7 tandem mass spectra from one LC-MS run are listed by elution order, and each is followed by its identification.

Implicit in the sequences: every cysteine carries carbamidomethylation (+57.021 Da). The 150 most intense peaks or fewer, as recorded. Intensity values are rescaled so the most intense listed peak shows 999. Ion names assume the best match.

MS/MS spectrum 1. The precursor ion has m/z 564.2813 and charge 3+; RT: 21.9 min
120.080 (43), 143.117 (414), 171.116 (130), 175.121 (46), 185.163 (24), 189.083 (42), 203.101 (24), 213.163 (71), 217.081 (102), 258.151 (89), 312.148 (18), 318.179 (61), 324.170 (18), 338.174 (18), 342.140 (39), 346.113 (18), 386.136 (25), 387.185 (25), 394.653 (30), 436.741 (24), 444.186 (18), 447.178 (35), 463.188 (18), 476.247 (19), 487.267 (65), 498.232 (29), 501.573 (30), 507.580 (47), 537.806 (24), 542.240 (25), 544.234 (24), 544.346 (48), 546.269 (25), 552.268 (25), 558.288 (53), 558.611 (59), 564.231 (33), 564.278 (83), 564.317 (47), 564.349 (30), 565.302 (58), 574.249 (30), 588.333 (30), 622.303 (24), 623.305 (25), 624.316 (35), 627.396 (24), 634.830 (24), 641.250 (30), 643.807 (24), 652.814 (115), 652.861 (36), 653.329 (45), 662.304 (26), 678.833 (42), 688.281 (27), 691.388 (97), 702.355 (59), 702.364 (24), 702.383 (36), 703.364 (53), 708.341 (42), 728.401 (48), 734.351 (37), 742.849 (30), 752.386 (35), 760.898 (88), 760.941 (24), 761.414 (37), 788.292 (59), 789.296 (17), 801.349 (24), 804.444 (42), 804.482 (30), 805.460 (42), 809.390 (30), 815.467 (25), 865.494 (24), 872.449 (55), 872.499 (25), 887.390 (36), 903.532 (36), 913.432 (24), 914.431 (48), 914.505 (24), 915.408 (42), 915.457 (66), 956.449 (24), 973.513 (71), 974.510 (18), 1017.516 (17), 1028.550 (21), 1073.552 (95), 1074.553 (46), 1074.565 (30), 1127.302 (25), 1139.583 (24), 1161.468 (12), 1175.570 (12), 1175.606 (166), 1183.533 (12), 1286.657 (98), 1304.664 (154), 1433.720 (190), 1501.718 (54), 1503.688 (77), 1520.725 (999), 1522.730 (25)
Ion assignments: 143.117: a(2); 171.116: b(2); 175.121: y(1); 203.101: internal-TT; 217.081: internal-SE; 387.185: b(4); 436.741: y(7)^2; 487.267: y(8)^2; 507.580: y(13)^3; 558.288: prec-H2O^3; 558.611: prec-NH3^3; 702.364: y(5); 708.341: y(12)-H2O^2; 801.349: b(8)-H2O; 815.467: y(6); 973.513: y(8); 974.510: y(8) M+1; 1175.606: y(10); 1286.657: y(11)-H2O; 1304.664: y(11); 1433.720: y(12); 1503.688: y(13)-NH3; 1520.725: y(13)
What it could be:
1) GISEETTTGIHNLYR (prob. 98%)
Calculated mass: 1689.8322 Da; Precursor error: -6.0 ppm

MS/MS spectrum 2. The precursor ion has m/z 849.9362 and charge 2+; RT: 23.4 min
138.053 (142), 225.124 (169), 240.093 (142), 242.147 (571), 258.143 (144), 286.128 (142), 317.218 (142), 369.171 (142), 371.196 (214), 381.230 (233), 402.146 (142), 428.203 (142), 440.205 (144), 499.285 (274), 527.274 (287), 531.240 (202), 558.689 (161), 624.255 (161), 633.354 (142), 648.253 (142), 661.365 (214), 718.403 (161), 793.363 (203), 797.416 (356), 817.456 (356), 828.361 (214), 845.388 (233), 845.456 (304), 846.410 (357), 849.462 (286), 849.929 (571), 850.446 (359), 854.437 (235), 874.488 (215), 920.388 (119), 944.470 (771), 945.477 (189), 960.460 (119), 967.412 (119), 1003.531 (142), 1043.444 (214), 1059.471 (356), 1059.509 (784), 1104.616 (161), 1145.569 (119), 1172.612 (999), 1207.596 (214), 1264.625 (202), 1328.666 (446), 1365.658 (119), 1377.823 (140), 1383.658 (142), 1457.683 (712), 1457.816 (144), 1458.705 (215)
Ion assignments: 225.124: b(2)-NH3; 242.147: b(2); 317.218: y(3); 371.196: b(3); 428.203: b(4); 499.285: a(5); 527.274: b(5); 849.929: prec^2; 944.470: y(9); 945.477: y(9) M+1; 1059.509: y(10); 1172.612: y(11); 1328.666: y(13)
What it could be:
1) IQEGVLDVNNDANGIK (prob. 90%)
Calculated mass: 1697.8584 Da; Precursor error: -0.3 ppm

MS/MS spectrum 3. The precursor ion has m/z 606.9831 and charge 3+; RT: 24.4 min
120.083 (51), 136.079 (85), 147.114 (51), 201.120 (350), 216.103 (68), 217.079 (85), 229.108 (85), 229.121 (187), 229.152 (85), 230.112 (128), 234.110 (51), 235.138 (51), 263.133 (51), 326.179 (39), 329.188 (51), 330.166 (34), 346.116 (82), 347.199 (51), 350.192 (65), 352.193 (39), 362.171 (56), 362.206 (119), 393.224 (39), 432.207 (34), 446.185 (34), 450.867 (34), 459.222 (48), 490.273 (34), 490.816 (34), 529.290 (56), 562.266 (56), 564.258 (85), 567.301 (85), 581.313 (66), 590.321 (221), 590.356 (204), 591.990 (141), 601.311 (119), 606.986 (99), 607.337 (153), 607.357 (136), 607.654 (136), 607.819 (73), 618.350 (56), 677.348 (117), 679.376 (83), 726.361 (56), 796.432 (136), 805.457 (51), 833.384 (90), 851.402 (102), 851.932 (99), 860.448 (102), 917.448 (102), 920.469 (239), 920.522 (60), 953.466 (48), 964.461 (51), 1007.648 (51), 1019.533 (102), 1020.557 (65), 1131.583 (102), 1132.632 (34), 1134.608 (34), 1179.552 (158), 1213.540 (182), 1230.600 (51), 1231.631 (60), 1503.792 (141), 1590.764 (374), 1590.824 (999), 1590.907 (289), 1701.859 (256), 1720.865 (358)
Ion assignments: 147.114: y(1); 201.120: a(2); 229.121: b(2); 230.112: y(5)-H2O^2; 330.166: y(7)-H2O^2; 362.206: y(4); 459.222: y(5)-H2O; 564.258: y(6); 601.311: prec-NH3^3; 606.986: prec^3; 677.348: y(7); 679.376: y(13)-NH3^2; 805.457: y(8); 851.932: y(16)-NH3^2; 860.448: y(16)^2; 920.469: y(9); 1019.533: y(10); 1132.632: y(11); 1503.792: y(14); 1590.824: y(15); 1701.859: y(16)-H2O
What it could be:
1) VESEEIIVDKLSDSGAK (prob. 99%)
Calculated mass: 1817.9258 Da; Precursor error: +0.9 ppm

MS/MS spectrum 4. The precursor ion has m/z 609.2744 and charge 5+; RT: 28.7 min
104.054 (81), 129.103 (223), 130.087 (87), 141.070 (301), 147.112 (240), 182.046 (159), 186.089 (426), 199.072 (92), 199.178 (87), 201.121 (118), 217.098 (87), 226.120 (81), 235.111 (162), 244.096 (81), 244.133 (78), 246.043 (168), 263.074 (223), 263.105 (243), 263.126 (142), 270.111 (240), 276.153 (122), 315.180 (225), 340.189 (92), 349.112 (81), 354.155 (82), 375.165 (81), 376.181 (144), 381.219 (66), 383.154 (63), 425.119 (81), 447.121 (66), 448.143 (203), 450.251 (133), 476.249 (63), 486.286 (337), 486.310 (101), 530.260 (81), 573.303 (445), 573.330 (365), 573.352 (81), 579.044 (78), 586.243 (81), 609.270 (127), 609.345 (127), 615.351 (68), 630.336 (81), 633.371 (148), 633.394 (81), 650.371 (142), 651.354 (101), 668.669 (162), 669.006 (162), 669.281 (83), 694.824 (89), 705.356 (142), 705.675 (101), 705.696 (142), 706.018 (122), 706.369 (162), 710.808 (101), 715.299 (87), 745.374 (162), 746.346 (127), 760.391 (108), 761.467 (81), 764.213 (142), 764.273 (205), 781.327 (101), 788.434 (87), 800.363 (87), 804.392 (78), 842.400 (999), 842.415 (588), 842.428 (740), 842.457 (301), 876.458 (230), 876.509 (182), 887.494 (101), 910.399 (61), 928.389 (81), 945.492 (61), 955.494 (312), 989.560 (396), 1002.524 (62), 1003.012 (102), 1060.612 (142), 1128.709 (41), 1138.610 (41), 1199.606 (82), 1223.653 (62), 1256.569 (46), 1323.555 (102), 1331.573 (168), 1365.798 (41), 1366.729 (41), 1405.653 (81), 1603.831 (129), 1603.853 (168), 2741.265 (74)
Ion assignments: 104.054: imm. M; 129.103: y(1)-H2O; 130.087: y(1)-NH3; 147.112: y(1); 186.089: b(2); 276.153: y(2); 340.189: internal-PLE; 448.143: b(4); 486.286: y(4); 486.310: internal-KFPL; 615.351: y(5)-H2O; 630.336: y(17)^3; 633.371: y(5); 668.669: y(18)^3; 669.006: y(18)^3 M+1; 761.467: y(6); 887.494: y(16)^2; 989.560: y(8); 1002.524: y(18)^2; 1060.612: y(9); 1223.653: y(10); 1603.853: y(14)
What it could be:
1) NADM(+15.99)SNDM(+15.99)QDDAVHTAAYALDKFPLEK (prob. 99%)
Calculated mass: 3041.3383 Da; Precursor error: -0.9 ppm

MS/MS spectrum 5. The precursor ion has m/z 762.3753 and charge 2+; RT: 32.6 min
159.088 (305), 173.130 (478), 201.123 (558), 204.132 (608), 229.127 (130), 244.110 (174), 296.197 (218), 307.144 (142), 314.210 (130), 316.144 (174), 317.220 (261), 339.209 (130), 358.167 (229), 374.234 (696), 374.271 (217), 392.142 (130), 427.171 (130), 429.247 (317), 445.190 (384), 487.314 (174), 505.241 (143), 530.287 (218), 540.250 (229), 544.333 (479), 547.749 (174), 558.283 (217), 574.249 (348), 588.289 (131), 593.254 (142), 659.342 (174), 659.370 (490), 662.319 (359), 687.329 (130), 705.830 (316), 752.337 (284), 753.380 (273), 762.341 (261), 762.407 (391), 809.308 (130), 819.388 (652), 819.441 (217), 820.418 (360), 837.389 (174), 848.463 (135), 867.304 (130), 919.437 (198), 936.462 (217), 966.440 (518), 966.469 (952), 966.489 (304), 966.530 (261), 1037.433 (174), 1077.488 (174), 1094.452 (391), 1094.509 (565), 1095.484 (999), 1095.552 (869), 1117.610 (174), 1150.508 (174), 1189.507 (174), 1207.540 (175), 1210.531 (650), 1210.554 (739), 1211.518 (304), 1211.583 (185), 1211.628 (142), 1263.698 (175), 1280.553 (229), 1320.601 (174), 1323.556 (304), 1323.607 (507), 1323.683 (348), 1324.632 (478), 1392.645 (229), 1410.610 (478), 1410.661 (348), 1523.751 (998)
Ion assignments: 173.130: a(2); 201.123: b(2); 204.132: y(2); 296.197: b(3)-H2O; 314.210: b(3); 317.220: y(3); 374.234: y(4); 392.142: internal-DEF; 445.190: internal-SLDE; 487.314: y(5); 558.283: b(5); 659.370: y(7); 662.319: y(12)^2; 687.329: b(6)-H2O; 705.830: y(13)^2; 753.380: prec-H2O^2; 819.388: y(8); 966.469: y(9); 1037.433: b(9); 1077.488: y(10)-H2O; 1150.508: b(10); 1189.507: b(11)-H2O; 1207.540: b(11); 1210.531: y(11); 1320.601: b(12); 1323.607: y(12); 1392.645: y(13)-H2O; 1410.661: y(13)
What it could be:
1) ISLDEFCDGLGLGK (prob. 99%)
Calculated mass: 1522.7337 Da; Precursor error: +1.5 ppm

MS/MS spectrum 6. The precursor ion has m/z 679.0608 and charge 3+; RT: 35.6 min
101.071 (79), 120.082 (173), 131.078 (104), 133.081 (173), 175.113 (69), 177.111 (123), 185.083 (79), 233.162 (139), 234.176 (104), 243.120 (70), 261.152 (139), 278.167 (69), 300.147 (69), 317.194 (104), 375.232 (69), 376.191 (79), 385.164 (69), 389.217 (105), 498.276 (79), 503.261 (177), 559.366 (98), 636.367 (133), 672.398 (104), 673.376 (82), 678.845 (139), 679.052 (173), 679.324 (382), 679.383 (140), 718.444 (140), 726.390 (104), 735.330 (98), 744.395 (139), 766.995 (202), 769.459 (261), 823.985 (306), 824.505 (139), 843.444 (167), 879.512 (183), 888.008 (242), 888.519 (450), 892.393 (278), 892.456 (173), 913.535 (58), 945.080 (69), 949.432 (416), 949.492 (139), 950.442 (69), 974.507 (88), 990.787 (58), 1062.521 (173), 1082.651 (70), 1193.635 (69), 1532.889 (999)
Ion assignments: 101.071: imm. Q; 120.082: imm. F; 233.162: a(2); 317.194: y(3); 389.217: b(3); 503.261: b(4); 672.398: y(6); 673.376: prec-NH3^3; 718.444: y(14)^2; 769.459: y(7); 823.985: y(16)^2; 879.512: y(17)-NH3^2; 888.008: y(17)^2; 1532.889: y(15)
What it could be:
1) FLQNPGPLSALKPLIEAAR (prob. 90%)
Calculated mass: 2034.1626 Da; Precursor error: -1.0 ppm

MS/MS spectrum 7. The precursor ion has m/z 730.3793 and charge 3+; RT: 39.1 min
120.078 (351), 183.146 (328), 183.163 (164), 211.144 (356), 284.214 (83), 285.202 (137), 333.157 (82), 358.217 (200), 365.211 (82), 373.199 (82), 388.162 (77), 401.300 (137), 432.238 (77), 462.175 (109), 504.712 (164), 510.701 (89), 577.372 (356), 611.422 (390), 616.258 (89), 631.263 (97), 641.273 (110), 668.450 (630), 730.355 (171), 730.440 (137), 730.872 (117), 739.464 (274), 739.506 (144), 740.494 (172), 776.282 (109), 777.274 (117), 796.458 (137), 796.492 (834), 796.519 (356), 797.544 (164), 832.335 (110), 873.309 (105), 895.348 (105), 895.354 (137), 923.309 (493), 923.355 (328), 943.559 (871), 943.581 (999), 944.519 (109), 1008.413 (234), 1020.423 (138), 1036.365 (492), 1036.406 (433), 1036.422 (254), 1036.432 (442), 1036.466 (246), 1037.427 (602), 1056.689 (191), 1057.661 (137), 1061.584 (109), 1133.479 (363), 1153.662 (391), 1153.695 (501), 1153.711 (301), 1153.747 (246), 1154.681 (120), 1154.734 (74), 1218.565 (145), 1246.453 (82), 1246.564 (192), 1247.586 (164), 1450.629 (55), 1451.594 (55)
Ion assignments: 120.078: imm. F; 333.157: internal-FGAG; 358.217: internal-FLP; 388.162: a(3); 462.175: b(7)^2; 577.372: y(11)^2; 611.422: y(5); 668.450: y(6); 776.282: b(6); 796.492: y(8); 895.348: a(7); 923.355: b(7); 943.581: y(9); 1036.422: b(8); 1133.479: b(9); 1153.711: y(11); 1218.565: a(10); 1246.564: b(10); 1450.629: b(12)
What it could be:
1) YDHEACFLPIFGAGPILLR (prob. 99%)
Calculated mass: 2188.1139 Da; Precursor error: +1.0 ppm

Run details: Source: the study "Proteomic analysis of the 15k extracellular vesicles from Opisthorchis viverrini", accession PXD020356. Sample origin: Opisthorchis viverrini. The study characterises the proteome of the larger extracellular vesicles (microvesicles pelleting at 15,000 g) released by the liver fluke Opisthorchis viverrini. Vesicles were split into surface-exposed peptides, luminal cargo and membrane-associated proteins, and each fraction was analysed by LC-MS/MS. The sample: material: extracellular vesicles pelleting at 15,000 g (microvesicles); extract: EV cargo (luminal) proteins. The peptides come from proteins digested with trypsin. Acquisition instrument: TripleTOF 6600.